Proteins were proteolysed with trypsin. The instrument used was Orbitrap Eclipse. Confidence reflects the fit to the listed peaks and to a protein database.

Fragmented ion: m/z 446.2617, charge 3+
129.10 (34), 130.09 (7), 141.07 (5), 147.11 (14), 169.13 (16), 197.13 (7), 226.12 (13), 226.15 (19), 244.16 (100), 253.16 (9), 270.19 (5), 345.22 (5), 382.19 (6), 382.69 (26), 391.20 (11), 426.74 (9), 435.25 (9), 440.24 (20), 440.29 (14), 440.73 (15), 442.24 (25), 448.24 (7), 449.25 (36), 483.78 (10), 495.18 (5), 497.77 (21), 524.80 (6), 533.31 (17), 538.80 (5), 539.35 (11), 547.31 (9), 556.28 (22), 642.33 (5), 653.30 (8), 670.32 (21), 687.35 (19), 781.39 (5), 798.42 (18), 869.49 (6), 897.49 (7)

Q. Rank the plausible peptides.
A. LRGN[+0.9840]NNKVPVPK, fairly confident; LRGNN[+0.9840]NKVPVPK, doubtful

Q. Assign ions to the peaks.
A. 147.11: y1 | 244.16: y2 | 440.29: y4 | 539.35: y5 | 270.19: b2 | 442.24: b4 | 556.28: b5 | 670.32: b6 | 798.42: b7 | 897.49: b8 | 449.25: b8^2+ | 497.77: b9^2+ | 547.31: b10^2+ | 129.10: y1-H2O | 130.09: y1-NH3 | 226.15: y2-H2O | 253.16: b2-NH3 | 653.30: b6-NH3 | 781.39: b7-NH3 | 391.20: b7-NH3^2+ | 440.24: b8-H2O^2+ | 440.73: b8-NH3^2+ | 538.80: b10-NH3^2+ | 642.33: a6 | 869.49: a8 | 169.13: internal VP-CO | 197.13: internal VP

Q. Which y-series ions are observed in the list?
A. y1, y2, y4 and y5.

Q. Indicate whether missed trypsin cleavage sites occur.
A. 2 found, after R2 and K7.

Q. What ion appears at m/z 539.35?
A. You are looking at y5 at m/z 539.35, which corresponds to the last 5 residues (VPVPK), charge 1+.